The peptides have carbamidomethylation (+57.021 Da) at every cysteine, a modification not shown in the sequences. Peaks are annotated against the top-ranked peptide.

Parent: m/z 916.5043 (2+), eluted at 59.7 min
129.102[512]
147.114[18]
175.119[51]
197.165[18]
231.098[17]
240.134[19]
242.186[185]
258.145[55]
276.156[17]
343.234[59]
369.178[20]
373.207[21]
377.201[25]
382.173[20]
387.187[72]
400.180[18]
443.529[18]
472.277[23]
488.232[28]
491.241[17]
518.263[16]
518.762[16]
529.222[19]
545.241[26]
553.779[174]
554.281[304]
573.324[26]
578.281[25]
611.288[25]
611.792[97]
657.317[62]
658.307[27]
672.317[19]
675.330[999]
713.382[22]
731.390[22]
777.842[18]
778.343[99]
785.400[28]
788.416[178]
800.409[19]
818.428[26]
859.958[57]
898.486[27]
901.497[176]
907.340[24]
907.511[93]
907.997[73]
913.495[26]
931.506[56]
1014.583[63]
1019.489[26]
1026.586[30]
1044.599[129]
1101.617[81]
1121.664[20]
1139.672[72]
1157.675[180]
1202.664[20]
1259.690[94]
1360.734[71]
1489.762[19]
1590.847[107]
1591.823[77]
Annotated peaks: 675.330 is b5; 1157.675 is y10; 788.416 is b6; 901.497 is b7; 1044.599 is y9; 907.511 is parent-H2O++; 907.997 is parent-NH3++; 1139.672 is y10-H2O; 657.317 is b5-H2O; 931.506 is y8; 175.119 is y1; 1026.586 is y9-H2O; 658.307 is b5-NH3; 913.495 is y8-H2O
Candidate peptides: {"AHFYRLLPKSVDVMR": "90%"}
Mods: none | Monoisotopic mass: 1830.9927 Da | Precursor error: +0.7 ppm | Protein match: Uncharacterized protein (NEMVEDRAFT_v1g203626, A7RXJ1) | Location: 399-413 | Organism: Nematostella vectensis | Stretches of unproven order: A1-R5, P8-M14

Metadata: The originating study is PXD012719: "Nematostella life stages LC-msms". The sample was sourced from Nematostella vectensis. Proteolysis: trypsin. Instrument: Q Exactive (fragmentation by HCD).